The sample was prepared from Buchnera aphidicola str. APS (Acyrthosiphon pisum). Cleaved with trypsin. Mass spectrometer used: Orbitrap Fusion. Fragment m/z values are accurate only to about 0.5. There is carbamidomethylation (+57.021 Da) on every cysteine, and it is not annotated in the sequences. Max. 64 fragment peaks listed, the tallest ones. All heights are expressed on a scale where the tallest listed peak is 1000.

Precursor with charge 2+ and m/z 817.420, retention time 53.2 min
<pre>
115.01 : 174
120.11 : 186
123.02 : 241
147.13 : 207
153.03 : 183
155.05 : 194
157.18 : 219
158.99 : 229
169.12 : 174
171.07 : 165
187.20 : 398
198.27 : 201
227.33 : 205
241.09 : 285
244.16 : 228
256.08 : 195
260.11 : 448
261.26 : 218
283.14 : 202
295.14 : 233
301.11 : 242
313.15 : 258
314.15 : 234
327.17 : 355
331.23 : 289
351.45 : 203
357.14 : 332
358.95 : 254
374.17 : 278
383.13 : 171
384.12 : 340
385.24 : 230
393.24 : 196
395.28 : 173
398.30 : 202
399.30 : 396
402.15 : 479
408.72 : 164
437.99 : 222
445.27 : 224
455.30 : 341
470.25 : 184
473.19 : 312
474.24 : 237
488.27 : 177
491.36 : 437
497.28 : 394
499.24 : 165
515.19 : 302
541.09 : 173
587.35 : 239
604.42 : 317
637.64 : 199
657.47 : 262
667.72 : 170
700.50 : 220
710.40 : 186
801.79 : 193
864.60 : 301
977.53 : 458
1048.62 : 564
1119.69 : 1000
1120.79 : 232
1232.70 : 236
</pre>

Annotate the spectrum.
{"y_1 +K": 147.13, "y_4 +NVM": 491.36, "y_5 +I": 604.42, "y_7 +EM": 864.60, "y_8 +L": 977.53, "y_9 +A": 1048.62, "y_10 +A": 1119.69, "y_11 +L": 1232.70, "b_3 +GSD": 260.11, "b_4 +A": 331.23, "b_5 +A": 402.15, "b_6 +L": 515.19, "b_8 +AA": 657.47, "y_5-NH3": 587.35, "b_4-H2O": 313.15, "b_5-H2O": 384.12, "b_6-H2O": 497.28, "a_5": 374.17, "y_10 isotope": 1120.79}

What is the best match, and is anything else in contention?
GSDAALAALEMINVMK [99%]

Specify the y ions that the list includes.
y1, y4, y5, y7, y8, y9, y10 and y11.

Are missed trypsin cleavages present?
No site was missed.

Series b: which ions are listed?
b3, b4, b5, b6 and b8.